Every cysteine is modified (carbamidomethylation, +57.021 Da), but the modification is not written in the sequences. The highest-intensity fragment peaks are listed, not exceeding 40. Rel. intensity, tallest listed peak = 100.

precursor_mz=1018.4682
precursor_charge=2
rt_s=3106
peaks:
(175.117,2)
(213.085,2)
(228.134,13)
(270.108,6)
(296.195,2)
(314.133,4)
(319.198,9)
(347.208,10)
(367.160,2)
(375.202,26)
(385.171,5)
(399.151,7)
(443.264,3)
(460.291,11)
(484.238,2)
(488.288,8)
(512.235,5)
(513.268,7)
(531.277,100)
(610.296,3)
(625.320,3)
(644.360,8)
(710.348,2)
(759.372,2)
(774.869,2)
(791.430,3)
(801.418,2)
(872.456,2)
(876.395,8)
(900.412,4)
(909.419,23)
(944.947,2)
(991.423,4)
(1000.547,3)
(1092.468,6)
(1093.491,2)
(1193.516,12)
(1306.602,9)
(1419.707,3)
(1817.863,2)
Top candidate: FAPGDELLTTDHEYNASR
Conf.: 99%
Modifications: none; Elemental formula: C88H130N24O32; Monoisotopic mass: 2034.9283 Da; Error: -3.2 ppm; Matched intensity: 29%; Cleavages seen: 11 of 17; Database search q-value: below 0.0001; From protein: Isopenicillin N epimerase (cefD, Q1D0C8); Location: 94-111; Species: Myxococcus xanthus; Precursor neutral mass: 2034.922 Da; Stretches of unproven order: P3-D5, H12-E13, Y14-S17
Annotated peaks: 175.117 [y(1) +R]; 610.296 [y(5)]; 876.395 [y(7) +HE]; 991.423 [y(8) +D]; 1092.468 [y(9) +T]; 1193.516 [y(10) +T]; 1306.602 [y(11) +L]; 710.348 [y(12)++ +L]; 774.869 [y(13)++ +E]; 909.419 [y(16)++ +PGD]; 944.947 [y(17)++ +A]; 900.412 [y(16)-H2O++]; 270.108 [PGD internal]; 399.151 [PGDE internal]; 512.235 [PGDEL internal]; 625.320 [PGDELL internal]

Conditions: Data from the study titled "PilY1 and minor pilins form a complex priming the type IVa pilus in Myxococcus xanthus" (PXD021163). Source species: Myxococcus xanthus DK 1622. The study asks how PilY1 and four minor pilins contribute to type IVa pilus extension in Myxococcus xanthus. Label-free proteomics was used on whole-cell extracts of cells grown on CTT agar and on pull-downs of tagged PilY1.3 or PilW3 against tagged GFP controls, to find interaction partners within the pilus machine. Experimental condition: strain: DK1622 derivative. Digested with trypsin. Data acquired on Q Exactive.